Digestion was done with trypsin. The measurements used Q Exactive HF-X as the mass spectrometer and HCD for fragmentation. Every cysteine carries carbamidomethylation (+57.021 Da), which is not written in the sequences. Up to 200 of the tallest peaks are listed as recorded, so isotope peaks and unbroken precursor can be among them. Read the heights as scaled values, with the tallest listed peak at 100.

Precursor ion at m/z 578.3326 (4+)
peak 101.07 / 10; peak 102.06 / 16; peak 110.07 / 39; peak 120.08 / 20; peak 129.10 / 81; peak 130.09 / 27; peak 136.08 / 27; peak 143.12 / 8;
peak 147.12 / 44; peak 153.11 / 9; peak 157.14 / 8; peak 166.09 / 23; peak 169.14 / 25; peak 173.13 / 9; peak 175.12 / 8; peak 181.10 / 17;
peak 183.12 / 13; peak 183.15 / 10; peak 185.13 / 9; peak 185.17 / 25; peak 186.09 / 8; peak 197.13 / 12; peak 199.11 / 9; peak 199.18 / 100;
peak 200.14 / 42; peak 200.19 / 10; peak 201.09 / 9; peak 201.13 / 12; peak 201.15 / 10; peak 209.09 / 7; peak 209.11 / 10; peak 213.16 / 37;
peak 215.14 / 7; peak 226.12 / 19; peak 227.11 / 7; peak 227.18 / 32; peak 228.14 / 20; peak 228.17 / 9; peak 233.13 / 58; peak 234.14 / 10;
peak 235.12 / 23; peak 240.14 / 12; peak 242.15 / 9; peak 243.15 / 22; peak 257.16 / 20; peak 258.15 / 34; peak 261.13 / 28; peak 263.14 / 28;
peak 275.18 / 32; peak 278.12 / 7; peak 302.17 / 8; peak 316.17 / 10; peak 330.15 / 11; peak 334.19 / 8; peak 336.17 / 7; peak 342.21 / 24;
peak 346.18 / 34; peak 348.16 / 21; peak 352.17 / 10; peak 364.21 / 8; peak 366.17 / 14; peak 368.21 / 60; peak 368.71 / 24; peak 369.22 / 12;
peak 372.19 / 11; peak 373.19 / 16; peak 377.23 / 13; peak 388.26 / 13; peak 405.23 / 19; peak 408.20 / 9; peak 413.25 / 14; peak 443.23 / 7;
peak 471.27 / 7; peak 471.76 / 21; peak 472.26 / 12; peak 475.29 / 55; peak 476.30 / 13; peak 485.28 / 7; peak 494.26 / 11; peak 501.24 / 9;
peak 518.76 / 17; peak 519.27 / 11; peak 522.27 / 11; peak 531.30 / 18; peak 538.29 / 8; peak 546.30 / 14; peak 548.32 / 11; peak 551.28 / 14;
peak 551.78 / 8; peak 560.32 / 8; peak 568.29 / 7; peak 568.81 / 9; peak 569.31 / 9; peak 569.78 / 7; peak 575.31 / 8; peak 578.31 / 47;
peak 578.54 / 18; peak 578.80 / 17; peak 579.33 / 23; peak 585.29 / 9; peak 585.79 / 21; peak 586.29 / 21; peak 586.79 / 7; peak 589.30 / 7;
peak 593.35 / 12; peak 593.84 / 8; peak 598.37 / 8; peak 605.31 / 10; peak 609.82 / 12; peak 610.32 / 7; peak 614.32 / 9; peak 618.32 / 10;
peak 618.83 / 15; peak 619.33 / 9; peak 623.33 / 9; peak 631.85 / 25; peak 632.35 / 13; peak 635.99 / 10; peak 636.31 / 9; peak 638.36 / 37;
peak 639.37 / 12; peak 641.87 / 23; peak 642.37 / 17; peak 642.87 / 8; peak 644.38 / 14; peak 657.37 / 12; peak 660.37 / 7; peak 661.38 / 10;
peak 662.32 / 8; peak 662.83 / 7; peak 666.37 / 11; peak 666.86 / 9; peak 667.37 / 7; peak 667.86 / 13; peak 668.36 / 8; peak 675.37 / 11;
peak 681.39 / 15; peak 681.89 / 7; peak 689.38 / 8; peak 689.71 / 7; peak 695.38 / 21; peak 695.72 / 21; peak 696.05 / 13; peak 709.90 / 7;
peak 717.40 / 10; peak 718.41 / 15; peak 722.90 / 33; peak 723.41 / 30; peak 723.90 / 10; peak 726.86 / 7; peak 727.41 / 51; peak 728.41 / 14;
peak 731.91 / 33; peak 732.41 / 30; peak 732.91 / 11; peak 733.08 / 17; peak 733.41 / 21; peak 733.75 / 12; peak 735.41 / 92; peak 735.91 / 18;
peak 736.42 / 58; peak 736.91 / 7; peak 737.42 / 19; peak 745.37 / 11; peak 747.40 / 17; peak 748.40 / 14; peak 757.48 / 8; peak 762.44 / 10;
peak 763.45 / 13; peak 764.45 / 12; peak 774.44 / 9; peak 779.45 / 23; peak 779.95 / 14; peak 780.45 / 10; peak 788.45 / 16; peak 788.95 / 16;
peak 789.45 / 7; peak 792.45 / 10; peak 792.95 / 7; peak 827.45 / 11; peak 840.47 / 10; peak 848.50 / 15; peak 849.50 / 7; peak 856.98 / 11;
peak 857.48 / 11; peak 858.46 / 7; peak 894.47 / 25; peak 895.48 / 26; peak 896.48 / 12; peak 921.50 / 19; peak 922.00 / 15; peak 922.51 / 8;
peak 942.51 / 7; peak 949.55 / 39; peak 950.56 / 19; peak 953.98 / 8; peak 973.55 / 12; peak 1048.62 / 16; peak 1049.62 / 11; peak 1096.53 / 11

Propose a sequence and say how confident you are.
#1 LLNKEEITSPHVTLPYSIQK | high, 99%

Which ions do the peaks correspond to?
101.07 imm Q, 102.06 imm E, 110.07 imm H, 129.10 y1-H2O, 130.09 y1-NH3, 136.08 imm Y, 147.12 y1, 173.13 internal-VT-CO, 183.12 internal-VT-H2O, 197.13 internal-IT-H2O, 199.18 a2, 200.14 internal-LN-CO, 200.19 a2+i, 201.13 internal-VT, 215.14 internal-IT, 227.18 b2, 228.14 internal-LN, 235.12 internal-PH, 242.15 internal-IQ, 243.15 internal-NK, 257.16 y2-H2O, 258.15 y2-NH3, 261.13 internal-PY, 275.18 y2, 302.17 internal-ITS, 330.15 internal-PYS-H2O, 334.19 internal-PHV, 348.16 internal-PYS, 364.21 b6^2, 368.21 y6^2, 368.71 y6^2+i, 372.19 internal-NKE, 388.26 y3, 471.27 b8^2, 475.29 y4, 476.30 y4+i, 485.28 internal-LNKE, 501.24 internal-NKEE, 589.30 internal-PYSIQ, 593.35 y10^2, 598.37 b5, 631.85 b11^2, 632.35 b11^2+i, 638.36 y5, 639.37 y5+i, 641.87 y11^2, 642.37 y11^2+i, 642.87 y11^2+2i, 657.37 y17^3, 681.39 b12^2, 681.89 b12^2+i, 695.38 y18^3, 695.72 y18^3+i, 696.05 y18^3+2i, 717.40 y6-H2O, 722.90 b13-H2O^2, 723.41 b13-H2O^2+i, 723.90 b13-H2O^2+2i, 727.41 b6, 728.41 b6+i, 731.91 b13^2, 732.41 b13^2+i, 732.91 b13^2+2i, 733.08 y19^3, 733.41 y19^3+i, 733.75 y19^3+2i, 735.41 y6, 736.42 y6+i, 737.42 y6+2i, 779.45 b14-H2O^2, 779.95 b14-H2O^2+i, 780.45 b14-H2O^2+2i, 788.45 b14^2, 788.95 b14^2+i, 789.45 b14^2+2i, 792.45 y14^2, 792.95 y14^2+i, 848.50 y7, 849.50 y7+i, 856.98 y15^2, 857.48 y15^2+i, 921.50 y16^2, 922.00 y16^2+i, 922.51 y16^2+2i, 949.55 y8, 1048.62 y9, 1049.62 y9+i